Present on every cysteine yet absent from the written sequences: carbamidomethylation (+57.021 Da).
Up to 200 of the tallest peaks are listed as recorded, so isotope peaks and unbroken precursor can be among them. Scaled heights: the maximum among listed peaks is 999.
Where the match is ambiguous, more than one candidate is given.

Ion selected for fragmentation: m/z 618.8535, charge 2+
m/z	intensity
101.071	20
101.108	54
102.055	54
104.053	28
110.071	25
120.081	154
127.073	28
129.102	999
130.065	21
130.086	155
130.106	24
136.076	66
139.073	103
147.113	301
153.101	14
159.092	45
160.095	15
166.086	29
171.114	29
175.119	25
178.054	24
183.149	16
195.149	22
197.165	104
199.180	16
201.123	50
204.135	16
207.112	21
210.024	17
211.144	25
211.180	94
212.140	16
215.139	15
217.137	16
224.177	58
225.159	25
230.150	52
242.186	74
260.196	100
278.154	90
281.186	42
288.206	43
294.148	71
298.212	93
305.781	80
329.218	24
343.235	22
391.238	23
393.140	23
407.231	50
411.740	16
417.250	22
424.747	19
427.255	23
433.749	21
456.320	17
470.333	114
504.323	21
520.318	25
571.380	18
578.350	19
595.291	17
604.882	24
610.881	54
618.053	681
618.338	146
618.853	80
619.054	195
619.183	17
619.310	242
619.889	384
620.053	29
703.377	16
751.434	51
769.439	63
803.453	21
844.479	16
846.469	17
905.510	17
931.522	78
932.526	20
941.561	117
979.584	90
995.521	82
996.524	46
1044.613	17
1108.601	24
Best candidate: KLSSW[Dioxidation]VLLMK - highly likely
Calculated mass: 1235.6948 Da
Precursor mass error: -1.9 ppm
Bonds covered: 7 of 9
Protein: Alpha-1-antitrypsin (SERPINA1, P01009)
Residues: 258-267
Organism: Homo sapiens
Measured neutral mass: 1235.692 Da
Annotation:
* 101.108 = a1
* 104.053 = imm(M)
* 129.102 = y1-18
* 130.086 = y1-17
* 130.106 = y1-18 isotope
* 147.113 = y1
* 159.092 = imm(W)
* 224.177 = b2-18
* 225.159 = b2-17
* 242.186 = b2
* 278.154 = y2
* 329.218 = b3
* 391.238 = y3
* 393.140 = int. SSW[Dioxidation]
* 504.323 = y4
* 618.853 = precursor^2+
* 846.469 = b7
* 941.561 = b8-18
* 995.521 = y8
* 996.524 = y8 isotope
* 1108.601 = y9

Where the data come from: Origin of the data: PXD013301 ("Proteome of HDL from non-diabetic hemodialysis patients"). The material is from Homo sapiens. The sample: material: HDL from plasma; clinical group: healthy control (potential kidney donor). The protease used was trypsin. Data acquired on Q Exactive.